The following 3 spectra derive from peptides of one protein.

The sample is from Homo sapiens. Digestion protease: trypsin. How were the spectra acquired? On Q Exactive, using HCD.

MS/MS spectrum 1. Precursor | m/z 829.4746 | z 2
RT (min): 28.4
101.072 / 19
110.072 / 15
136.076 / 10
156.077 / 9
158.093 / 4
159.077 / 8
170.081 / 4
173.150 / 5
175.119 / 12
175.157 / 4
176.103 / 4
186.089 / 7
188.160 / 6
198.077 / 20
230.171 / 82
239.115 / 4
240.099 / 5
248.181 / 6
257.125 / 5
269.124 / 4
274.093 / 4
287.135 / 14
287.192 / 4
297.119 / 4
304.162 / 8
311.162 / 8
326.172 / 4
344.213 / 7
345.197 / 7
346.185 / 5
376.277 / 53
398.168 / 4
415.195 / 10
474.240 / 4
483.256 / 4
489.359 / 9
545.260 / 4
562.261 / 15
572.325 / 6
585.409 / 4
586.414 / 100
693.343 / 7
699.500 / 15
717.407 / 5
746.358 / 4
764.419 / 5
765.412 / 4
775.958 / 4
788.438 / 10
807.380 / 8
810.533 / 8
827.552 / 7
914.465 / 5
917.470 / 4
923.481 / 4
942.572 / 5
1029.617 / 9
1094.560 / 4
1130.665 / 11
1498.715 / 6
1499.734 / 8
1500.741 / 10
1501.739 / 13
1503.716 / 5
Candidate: TGQQLTSDQLPIK[+229.1629]
How sure: confident
Fragment matches: {"376.277": "y1", "489.359": "y2", "586.414": "y3", "699.500": "y4", "827.552": "y5", "1029.617": "y7", "1130.665": "y8", "159.077": "b2", "287.135": "b3", "415.195": "b4", "810.533": "y5-NH3", "269.124": "b3-H2O", "398.168": "b4-NH3", "101.072": "immonium Q", "230.171": "cleaved tag"}

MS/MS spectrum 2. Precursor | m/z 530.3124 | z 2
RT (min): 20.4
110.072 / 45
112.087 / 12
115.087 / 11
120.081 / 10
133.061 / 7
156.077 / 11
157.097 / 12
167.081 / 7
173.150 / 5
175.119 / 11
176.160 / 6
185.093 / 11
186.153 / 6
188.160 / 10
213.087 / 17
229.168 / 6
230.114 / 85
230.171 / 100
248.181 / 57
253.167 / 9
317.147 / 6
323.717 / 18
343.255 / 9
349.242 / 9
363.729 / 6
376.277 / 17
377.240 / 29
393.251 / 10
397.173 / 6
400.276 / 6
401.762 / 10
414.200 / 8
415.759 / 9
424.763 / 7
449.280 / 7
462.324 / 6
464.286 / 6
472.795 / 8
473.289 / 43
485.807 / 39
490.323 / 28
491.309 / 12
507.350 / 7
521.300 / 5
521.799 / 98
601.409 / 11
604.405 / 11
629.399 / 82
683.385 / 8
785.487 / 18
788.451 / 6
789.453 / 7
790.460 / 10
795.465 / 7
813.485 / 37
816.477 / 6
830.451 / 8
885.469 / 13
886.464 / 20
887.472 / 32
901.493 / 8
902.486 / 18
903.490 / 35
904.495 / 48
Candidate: [+229.1629]-FLRPSPN
How sure: confident
Fragment matches: {"133.061": "y1", "230.114": "y2", "317.147": "y3", "414.200": "y4", "683.385": "y6", "377.240": "b1", "490.323": "b2", "415.759": "b5²⁺", "464.286": "b6²⁺", "213.087": "y2-NH3", "397.173": "y4-NH3", "629.399": "b3-NH3", "363.729": "b4-NH3²⁺", "813.485": "b5-NH3", "349.242": "a1", "462.324": "a2", "521.799": "prec-NH3²⁺", "112.087": "immonium R-NH3", "120.081": "immonium F", "230.171": "cleaved tag"}

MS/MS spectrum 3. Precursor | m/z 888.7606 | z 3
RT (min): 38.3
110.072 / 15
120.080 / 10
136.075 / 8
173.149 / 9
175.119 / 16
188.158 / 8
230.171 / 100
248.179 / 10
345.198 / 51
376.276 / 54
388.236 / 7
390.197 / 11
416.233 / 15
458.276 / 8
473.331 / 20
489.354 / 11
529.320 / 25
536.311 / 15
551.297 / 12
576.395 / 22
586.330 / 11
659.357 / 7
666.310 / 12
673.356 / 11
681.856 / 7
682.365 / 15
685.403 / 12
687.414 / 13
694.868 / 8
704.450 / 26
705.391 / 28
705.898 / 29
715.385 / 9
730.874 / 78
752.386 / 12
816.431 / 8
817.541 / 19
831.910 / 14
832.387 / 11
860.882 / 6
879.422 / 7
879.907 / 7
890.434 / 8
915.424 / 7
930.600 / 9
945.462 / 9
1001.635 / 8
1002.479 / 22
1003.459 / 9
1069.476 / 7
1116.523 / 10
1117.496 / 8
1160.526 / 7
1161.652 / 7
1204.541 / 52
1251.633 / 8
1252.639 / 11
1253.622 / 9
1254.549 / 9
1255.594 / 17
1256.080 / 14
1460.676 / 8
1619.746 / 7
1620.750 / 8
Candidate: [+229.1629]-DAIWTERPFN[+0.9840]SDSYSEC[+57.0215]K[+229.1629]
How sure: confident
Fragment matches: {"376.276": "y1", "536.311": "y2", "752.386": "y4", "1002.479": "y6", "1117.496": "y7", "1204.541": "y8", "1160.526": "y17²⁺", "345.198": "b1", "416.233": "b2", "529.320": "b3", "715.385": "b4", "816.431": "b5", "551.297": "b7²⁺", "673.356": "b9²⁺", "730.874": "b10²⁺", "831.910": "b12²⁺", "1116.523": "y16-NH3²⁺", "388.236": "a2", "120.080": "immonium F", "136.075": "immonium Y", "230.171": "cleaved tag"}

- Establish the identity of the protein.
  Target of Nesh-SH3 (ABI3BP, Q7Z7G0).

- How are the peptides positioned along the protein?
  FLRPSPN (47-53), DAIWTERPFNSDSYSECK (939-956), TGQQLTSDQLPIK (1017-1029).

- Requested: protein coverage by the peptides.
  Sequence coverage: 38/1068 residues, 4%.